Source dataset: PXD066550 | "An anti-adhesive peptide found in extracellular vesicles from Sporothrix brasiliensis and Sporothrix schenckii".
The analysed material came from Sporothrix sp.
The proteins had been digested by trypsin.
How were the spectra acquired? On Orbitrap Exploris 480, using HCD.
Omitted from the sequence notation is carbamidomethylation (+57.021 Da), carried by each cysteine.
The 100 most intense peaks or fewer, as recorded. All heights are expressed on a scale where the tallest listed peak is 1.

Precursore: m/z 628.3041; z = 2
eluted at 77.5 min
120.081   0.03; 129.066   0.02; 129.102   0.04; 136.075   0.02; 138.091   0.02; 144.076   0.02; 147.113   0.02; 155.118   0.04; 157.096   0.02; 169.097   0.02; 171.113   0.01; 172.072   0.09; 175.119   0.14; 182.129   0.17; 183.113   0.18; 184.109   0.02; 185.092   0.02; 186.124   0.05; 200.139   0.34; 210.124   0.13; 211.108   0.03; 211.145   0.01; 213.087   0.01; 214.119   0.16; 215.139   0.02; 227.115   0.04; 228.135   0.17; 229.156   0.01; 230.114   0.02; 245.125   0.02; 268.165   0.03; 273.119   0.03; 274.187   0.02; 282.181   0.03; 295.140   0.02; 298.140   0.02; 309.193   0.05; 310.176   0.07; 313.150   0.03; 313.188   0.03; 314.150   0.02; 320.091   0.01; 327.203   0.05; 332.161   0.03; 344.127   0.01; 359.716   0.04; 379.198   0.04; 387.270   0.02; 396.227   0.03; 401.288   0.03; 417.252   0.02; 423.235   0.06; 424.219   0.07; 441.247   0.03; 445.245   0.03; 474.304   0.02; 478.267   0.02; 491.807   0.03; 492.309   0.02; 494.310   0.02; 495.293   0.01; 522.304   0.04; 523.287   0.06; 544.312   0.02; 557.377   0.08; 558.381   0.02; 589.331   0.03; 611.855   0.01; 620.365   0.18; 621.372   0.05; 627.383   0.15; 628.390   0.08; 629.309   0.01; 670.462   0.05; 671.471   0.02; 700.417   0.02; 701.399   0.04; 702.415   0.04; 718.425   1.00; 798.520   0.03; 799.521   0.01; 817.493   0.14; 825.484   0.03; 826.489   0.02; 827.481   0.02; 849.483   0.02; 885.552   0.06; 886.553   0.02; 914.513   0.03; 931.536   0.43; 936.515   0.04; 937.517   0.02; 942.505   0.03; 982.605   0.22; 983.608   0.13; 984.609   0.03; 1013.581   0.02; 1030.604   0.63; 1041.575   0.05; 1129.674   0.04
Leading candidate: DGM(ox)SFLDLSVR (90%)
Intensity explained: 5%
Peak annotations: 175.12 is y1 | 274.19 is y2 | 474.30 is y4 | 589.33 is y5 | 702.42 is y6 | 849.48 is y7 | 936.52 is y8 | 320.09 is b3 | 120.08 is Imm-F | 937.52 is y8 isotope